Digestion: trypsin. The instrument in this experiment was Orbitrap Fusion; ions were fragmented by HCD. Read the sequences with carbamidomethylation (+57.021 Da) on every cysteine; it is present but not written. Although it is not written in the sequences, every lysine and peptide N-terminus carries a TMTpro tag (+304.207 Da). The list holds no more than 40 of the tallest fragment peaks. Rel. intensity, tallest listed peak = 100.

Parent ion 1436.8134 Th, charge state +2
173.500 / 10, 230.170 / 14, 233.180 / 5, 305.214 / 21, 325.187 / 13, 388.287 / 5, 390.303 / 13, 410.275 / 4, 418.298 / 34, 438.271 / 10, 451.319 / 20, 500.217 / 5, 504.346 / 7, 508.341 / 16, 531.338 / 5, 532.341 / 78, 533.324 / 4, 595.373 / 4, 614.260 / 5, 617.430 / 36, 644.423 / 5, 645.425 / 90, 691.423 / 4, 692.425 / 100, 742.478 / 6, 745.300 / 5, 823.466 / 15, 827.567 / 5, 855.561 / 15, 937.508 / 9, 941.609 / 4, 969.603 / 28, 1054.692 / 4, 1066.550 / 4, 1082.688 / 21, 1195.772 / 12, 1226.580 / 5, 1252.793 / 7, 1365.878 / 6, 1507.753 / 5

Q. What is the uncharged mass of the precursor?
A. With 1.00728 as the proton mass, (m/z − 1.00728) × 2 = 2871.612 Da.

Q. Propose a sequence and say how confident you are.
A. LNLPINIIGLAPLCENMPSGK [99%]

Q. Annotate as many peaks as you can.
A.
- tag ion, 305.214
- int. NLP, 325.187
- a1, 390.303
- b1, 418.298
- int. NLPI, 438.271
- y1, 451.319
- int. PLCE, 500.217
- a2, 504.346
- y2, 508.341
- b2, 532.341
- y3, 595.373
- int. PLCEN, 614.260
- a3, 617.430
- b3, 645.425
- y4, 692.425
- b4, 742.478
- int. PLCENM, 745.300
- y5, 823.466
- a5, 827.567
- b5, 855.561
- y6, 937.508
- a6, 941.609
- b6, 969.603
- a7, 1054.692
- y7, 1066.550
- b7, 1082.688
- b8, 1195.772
- y8, 1226.580
- b9, 1252.793
- b10, 1365.878
- y11, 1507.753

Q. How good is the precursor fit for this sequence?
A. theoretical_mz=1436.8178; error=-3.1 ppm.

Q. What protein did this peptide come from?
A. Cytosol aminopeptidase (Lap3, Q68FS4), residues 322 to 342.

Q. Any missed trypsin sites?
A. No missed sites.

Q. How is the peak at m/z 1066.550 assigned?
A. m/z 1066.550: y7, the last 7 residues (ENMPSGK), charge 1+.